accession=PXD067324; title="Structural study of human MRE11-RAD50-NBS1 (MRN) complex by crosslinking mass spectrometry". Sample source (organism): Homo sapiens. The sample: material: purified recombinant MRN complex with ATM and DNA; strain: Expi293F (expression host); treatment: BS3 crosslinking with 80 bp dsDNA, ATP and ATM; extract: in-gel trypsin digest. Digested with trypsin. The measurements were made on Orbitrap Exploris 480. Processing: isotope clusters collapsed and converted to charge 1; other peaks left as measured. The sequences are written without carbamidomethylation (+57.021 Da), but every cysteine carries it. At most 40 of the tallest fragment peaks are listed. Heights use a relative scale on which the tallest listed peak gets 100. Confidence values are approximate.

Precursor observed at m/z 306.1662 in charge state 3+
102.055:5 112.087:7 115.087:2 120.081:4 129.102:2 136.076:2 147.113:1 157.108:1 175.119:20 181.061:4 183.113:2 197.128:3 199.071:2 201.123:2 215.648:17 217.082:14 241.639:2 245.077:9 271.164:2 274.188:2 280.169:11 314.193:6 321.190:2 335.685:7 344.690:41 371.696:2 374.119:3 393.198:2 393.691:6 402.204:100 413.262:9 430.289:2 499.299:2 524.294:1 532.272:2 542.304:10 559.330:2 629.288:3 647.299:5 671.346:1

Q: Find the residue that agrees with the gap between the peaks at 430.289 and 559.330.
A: Here the gap is 129.041, a match for glutamate (E) with its residue mass of 129.043.

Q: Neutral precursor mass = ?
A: 915.477 Da. Working: subtract the proton mass 1.00728 from the m/z, then multiply by 3.

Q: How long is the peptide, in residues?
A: The peptide is 7 residues long.

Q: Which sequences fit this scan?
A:
1. IDEEVRR | secure

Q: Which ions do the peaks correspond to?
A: 102.06: Imm-E | 112.09: Imm-R-NH3 | 157.11: y(1)-H2O | 175.12: y(1) | 201.12: a(2) | 215.65: y(3)++ | 217.08: internal DE-CO | 245.08: internal DE | 271.16: y(4)-H2O++ | 280.17: y(4)++ | 314.19: y(2)-NH3 | 335.69: y(5)-H2O++ | 344.69: y(5)++ | 374.12: internal DEE | 393.20: y(6)-H2O++ | 393.69: y(6)-NH3++ | 402.20: y(6)++ | 413.26: y(3)-NH3 | 430.29: y(3) | 542.30: y(4)-NH3 | 559.33: y(4) | 671.35: y(5)-NH3

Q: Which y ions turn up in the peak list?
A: y1, y3, y4, y5 and y6.

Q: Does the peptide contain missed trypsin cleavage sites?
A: Number missed: 1, directly after R6.

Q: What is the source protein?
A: Double-strand break repair protein MRE11 (MRE11, P49959), residues 497 to 503.